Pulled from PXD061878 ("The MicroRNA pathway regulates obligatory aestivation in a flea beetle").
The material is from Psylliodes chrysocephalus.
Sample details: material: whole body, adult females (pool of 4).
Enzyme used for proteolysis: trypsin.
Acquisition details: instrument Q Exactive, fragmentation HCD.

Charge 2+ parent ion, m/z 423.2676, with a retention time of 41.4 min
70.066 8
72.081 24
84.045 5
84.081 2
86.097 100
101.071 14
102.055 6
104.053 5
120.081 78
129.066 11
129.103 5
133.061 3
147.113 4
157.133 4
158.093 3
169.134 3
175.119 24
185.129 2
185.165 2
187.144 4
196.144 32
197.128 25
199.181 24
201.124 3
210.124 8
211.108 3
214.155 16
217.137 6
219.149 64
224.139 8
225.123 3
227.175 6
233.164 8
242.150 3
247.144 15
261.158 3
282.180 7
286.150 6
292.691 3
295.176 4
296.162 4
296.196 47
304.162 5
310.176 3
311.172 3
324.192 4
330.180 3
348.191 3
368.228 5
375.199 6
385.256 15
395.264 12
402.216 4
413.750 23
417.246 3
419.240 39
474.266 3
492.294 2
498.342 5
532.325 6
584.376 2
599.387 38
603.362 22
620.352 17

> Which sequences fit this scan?
FVTLPIR (90%)

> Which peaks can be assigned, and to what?
| m/z | ion |
|---|---|
| 86.097 | imm(L/I) |
| 120.081 | imm(F) |
| 219.149 | a2 |
| 599.387 | y5 |
| 175.119 | y1 |
| 72.081 | imm(V) |
| 385.256 | y3 |
| 247.144 | b2 |
| 70.066 | imm(P) |
| 368.228 | y3-NH3 |
| 498.342 | y4 |
| 201.124 | int(VT) |
| 330.180 | b3-H2O |
| 158.093 | y1-NH3 |
| 348.191 | b3 |